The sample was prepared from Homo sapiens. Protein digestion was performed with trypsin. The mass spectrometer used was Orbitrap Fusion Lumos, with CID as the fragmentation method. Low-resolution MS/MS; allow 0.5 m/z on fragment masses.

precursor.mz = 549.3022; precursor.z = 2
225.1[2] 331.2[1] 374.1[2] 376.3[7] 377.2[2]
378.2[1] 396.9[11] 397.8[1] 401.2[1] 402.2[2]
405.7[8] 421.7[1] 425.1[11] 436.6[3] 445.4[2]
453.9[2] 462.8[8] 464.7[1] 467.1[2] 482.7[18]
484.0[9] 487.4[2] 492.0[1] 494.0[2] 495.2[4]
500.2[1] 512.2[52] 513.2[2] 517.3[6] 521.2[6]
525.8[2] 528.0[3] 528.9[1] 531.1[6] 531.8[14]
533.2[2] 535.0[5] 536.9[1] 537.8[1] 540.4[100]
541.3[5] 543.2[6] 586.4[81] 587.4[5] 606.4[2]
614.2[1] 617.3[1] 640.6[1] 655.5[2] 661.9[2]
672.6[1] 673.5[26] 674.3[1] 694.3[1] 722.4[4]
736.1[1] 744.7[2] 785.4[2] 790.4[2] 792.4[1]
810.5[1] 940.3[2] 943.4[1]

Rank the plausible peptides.
(ac)-MNHSPLK(tmt) (near certain)

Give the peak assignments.
y1 376.3
y1 isotope 377.2
y5-H2O^2+ 396.9
y5^2+ 405.7
b3 425.1
y6^2+ 462.8
b4-H2O 494.0
b4-NH3 495.2
b4 512.2
b4 isotope 513.2
parent-H2O^2+ 540.4
y3 586.4
y3 isotope 587.4
y4 673.5
y4 isotope 674.3
b6 722.4

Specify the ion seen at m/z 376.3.
The peak at m/z 376.3 comes from y1, that is, the last residue (K), charge 1+.

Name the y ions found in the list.
y1, y3, y4, y5 and y6.